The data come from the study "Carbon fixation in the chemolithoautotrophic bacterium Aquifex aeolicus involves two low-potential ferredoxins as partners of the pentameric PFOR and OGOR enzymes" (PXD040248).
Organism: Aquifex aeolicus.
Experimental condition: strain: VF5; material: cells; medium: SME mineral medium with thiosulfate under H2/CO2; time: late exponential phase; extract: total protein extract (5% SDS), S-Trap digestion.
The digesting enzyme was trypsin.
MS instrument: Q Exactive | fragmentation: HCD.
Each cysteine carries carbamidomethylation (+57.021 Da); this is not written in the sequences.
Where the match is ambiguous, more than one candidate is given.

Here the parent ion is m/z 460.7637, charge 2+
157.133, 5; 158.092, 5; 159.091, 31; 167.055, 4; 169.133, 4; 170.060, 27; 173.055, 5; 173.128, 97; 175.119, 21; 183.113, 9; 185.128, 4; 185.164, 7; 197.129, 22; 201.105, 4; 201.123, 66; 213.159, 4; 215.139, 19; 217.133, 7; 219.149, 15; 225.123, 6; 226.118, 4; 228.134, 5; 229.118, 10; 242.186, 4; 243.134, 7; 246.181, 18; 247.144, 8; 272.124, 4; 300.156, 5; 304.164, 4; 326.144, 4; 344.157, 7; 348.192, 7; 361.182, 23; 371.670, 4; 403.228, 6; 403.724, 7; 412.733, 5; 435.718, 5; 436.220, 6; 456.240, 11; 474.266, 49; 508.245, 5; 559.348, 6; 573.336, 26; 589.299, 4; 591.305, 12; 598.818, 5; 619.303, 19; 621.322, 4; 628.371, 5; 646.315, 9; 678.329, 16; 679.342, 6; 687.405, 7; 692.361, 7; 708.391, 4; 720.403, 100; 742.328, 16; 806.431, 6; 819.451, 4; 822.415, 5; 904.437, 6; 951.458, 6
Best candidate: TVFVIGER
Confidence in the match: very high, 99%
Calculated mass: 919.5127 Da | Intensity explained: 54% | Cleavages seen: 6 of 7 | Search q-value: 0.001 | Source protein: Cell division protein FtsA (ftsA, O66808) | Species: Aquifex aeolicus
Peaks accounted for:
157.133, 5 <?>; 158.092, 5 <y1-NH3>; 159.091, 31 <?>; 167.055, 4 <?>; 169.133, 4 <?>; 170.060, 27 <?>; 173.055, 5 <?>; 173.128, 97 <a2>; 175.119, 21 <y1>; 183.113, 9 <b2-H2O>; 185.128, 4 <?>; 185.164, 7 <VI-CO internal>; 197.129, 22 <?>; 201.105, 4 <?>; 201.123, 66 <b2>; 213.159, 4 <VI internal>; 215.139, 19 <?>; 217.133, 7 <?>; 219.149, 15 <VF-CO internal>; 225.123, 6 <?>; 226.118, 4 <?>; 228.134, 5 <?>; 229.118, 10 <?>; 242.186, 4 <?>; 243.134, 7 <?>; 246.181, 18 <?>; 247.144, 8 <VF internal>; 272.124, 4 <?>; 300.156, 5 <IGE internal>; 304.164, 4 <y2>; 326.144, 4 <?>; 344.157, 7 <y3-NH3>; 348.192, 7 <b3>; 361.182, 23 <y3>; 371.670, 4 <?>; 403.228, 6 <?>; 403.724, 7 <?>; 412.733, 5 <?>; 435.718, 5 <?>; 436.220, 6 <?>; 456.240, 11 <?>; 474.266, 49 <y4>; 508.245, 5 <?>; 559.348, 6 <?>; 573.336, 26 <y5>; 589.299, 4 <?>; 591.305, 12 <?>; 598.818, 5 <?>; 619.303, 19 <?>; 621.322, 4 <?>; 628.371, 5 <?>; 646.315, 9 <?>; 678.329, 16 <?>; 679.342, 6 <?>; 687.405, 7 <?>; 692.361, 7 <?>; 708.391, 4 <?>; 720.403, 100 <y6>; 742.328, 16 <?>; 806.431, 6 <?>; 819.451, 4 <?>; 822.415, 5 <?>; 904.437, 6 <?>; 951.458, 6 <?>